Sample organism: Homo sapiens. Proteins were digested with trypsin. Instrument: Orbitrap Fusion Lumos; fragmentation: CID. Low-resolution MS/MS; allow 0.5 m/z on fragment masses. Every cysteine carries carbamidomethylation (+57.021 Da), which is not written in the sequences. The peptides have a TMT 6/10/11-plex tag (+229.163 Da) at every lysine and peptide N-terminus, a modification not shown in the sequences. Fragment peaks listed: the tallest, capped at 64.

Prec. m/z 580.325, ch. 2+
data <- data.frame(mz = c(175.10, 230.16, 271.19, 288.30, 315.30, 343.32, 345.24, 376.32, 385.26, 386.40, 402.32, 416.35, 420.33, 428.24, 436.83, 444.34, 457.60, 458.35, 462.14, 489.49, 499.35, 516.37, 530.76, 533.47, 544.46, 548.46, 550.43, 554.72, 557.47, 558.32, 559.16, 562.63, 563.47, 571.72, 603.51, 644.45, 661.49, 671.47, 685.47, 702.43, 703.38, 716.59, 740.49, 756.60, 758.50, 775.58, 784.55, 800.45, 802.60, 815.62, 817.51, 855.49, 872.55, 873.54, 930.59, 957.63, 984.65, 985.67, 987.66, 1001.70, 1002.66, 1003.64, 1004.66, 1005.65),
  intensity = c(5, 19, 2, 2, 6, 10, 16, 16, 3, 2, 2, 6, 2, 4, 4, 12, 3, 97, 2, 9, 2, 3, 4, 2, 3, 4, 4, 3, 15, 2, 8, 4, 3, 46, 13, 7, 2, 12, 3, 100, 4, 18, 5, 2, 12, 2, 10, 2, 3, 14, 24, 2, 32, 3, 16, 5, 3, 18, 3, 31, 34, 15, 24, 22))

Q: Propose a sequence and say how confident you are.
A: IDWNNIR
Confidence: very high
Close rivals: -

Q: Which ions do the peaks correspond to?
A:
- y1, 175.10
- y2-17, 271.19
- y2, 288.30
- a1, 315.30
- b1, 343.32
- y3-17, 385.26
- y3, 402.32
- b2, 458.35
- y4-17, 499.35
- y4, 516.37
- p-18^2+, 571.72
- b3, 644.45
- y5-17, 685.47
- y5, 702.43
- y5 isotope, 703.38
- b4-18, 740.49
- b4, 758.50
- y6-17, 800.45
- y6, 817.51
- b5-17, 855.49
- b5, 872.55
- b5 isotope, 873.54
- a6, 957.63
- b6, 985.67

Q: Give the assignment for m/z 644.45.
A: The peak at m/z 644.45 comes from b3, that is, the first 3 residues (IDW), charge 1+.

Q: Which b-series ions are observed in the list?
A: b1, b2, b3, b4, b5 and b6.